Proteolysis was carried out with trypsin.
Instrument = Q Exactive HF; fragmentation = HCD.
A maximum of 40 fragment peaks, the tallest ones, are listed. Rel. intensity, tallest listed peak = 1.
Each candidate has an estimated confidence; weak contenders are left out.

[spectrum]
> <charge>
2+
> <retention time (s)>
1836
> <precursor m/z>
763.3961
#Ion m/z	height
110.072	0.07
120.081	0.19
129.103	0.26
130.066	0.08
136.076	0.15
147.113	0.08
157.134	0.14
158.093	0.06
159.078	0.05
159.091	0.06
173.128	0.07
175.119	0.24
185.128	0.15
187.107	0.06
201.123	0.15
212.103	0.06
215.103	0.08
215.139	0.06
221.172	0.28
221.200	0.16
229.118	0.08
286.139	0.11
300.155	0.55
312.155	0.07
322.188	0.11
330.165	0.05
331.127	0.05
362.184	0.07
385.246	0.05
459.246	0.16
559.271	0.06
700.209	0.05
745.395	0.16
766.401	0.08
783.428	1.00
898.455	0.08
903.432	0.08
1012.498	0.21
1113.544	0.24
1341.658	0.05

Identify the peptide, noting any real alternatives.
LADLTNDPNIHFR, probability 99%

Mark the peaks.
imm H = 110.072, imm F = 120.081, a2 = 157.134, y1-NH3 = 158.093, y1 = 175.119, b2 = 185.128, int. DL-CO = 201.123, int. PN = 212.103, int. LT = 215.139, int. DL = 229.118, b3 = 300.155, int. DLT-H2O = 312.155, y2 = 322.188, int. DLT = 330.165, int. TND = 331.127, y3 = 459.246, y6-NH3 = 766.401, y6 = 783.428, y7 = 898.455, y8 = 1012.498, y9 = 1113.544, y11 = 1341.658

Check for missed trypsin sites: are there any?
Zero.

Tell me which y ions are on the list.
y1, y2, y3, y6, y7, y8, y9 and y11.

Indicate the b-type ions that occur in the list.
b2 and b3.